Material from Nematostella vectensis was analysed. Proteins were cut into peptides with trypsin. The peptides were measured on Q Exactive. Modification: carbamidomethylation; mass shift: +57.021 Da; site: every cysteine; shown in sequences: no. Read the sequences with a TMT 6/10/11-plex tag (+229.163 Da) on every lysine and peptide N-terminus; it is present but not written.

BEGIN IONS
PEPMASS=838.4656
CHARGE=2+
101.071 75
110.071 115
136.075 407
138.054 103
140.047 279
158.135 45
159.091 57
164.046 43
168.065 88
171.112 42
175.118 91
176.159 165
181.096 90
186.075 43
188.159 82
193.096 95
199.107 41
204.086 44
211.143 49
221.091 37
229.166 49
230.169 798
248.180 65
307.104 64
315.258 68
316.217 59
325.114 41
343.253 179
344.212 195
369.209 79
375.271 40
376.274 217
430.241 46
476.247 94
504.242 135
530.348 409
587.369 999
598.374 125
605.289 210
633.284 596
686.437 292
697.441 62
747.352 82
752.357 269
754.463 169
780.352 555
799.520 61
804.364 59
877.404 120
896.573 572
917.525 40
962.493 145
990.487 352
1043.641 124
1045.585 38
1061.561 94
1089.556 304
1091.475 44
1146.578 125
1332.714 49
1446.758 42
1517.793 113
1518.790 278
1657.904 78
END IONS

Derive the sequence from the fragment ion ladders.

Precursor neutral mass is 1674.917 Da (m/z 838.4656, charge state 2+).

y-ion series, C-terminus onward, starting at 19.018 (water plus a proton):
y1 376.274: +357.256 = K(+229.16)
y3 530.348: +154.074 = a gap (could be G + P, in either order)
y4 587.369: +57.021 = G
y5 686.437: +99.068 = V
y6 799.520: +113.083 = L/I
y7 896.573: +97.053 = P
y8 1043.641: +147.068 = F
y10 1332.714: +289.073 = a gap (could be C(+57.02) + E, in either order)
Delta mass, final y ion to intact peptide (MH+): 343.21 = N with the terminal +229.16

b series from the N-terminal end, starting value H+ (1.007):
b1 344.212: +343.205 = N with the terminal +229.16
b2 504.242: +160.030 = C(+57.02)
b3 633.284: +129.042 = E
b4 780.352: +147.068 = F
b5 877.404: +97.052 = P
b6 990.487: +113.083 = L/I
b7 1089.556: +99.069 = V
b8 1146.578: +57.022 = G
Spacing between the final b ion and MH+ minus water: 511.34 = a gap, not read here

These singly charged ions give only part of the sequence: NCEFPLVG[gap 154.074]K. L stands for leucine or isoleucine, which have the same mass.

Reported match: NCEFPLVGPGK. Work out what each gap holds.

154.074 Da is PG, whose residues add up to 154.074.
Total: 1674.917 Da calculated, 1674.917 Da from the precursor.

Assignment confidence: 0.99
Interpreted peaks: 211.143 [int. PL], 230.169 [whole tag], 316.217 [a1], 344.212 [b1], 376.274 [y1], 476.247 [a2], 504.242 [b2], 530.348 [y3], 587.369 [y4], 605.289 [a3], 633.284 [b3], 686.437 [y5], 752.357 [a4], 780.352 [b4], 799.520 [y6], 877.404 [b5], 896.573 [y7], 962.493 [a6], 990.487 [b6], 1043.641 [y8], 1061.561 [a7], 1089.556 [b7], 1146.578 [b8], 1332.714 [y10]